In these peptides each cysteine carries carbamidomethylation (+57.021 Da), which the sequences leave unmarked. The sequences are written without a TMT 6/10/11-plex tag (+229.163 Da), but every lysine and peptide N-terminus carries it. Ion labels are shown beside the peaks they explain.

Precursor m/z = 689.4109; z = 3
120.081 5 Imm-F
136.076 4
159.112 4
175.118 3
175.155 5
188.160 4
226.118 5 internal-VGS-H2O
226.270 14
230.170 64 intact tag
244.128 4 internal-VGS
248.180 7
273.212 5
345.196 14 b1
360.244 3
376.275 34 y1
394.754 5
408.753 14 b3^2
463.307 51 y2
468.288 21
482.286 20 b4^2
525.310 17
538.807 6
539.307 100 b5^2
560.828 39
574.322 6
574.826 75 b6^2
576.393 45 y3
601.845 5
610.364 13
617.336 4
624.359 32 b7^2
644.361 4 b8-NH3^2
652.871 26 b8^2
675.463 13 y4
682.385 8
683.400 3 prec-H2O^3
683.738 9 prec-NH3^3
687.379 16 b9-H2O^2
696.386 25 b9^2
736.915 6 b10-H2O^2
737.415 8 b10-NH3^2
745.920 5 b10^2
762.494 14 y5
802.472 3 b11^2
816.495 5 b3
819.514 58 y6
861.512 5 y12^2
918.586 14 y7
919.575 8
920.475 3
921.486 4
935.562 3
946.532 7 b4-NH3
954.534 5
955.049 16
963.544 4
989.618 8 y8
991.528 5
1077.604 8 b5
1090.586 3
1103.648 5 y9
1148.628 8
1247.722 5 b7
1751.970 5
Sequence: DKNFNAVGSVLSK
Confidence: very high
Modified residues: only the fixed ones; Mass error: -1.5 ppm; Source protein: Vacuolar protein sorting-associated protein 33A (VPS33A, Q96AX1); Residues: 301-313; Organism: Homo sapiens; Observed mass: 2065.211 Da

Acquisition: Taxon: Homo sapiens. Experimental condition: strain: SaOS-2; material: osteosarcoma cells; tmt mix: MST4 overexpression and empty vector control, three replicates each. The protein sample was treated with trypsin for digestion. Mass spectrometer: Orbitrap Fusion. Fragmentation method: HCD.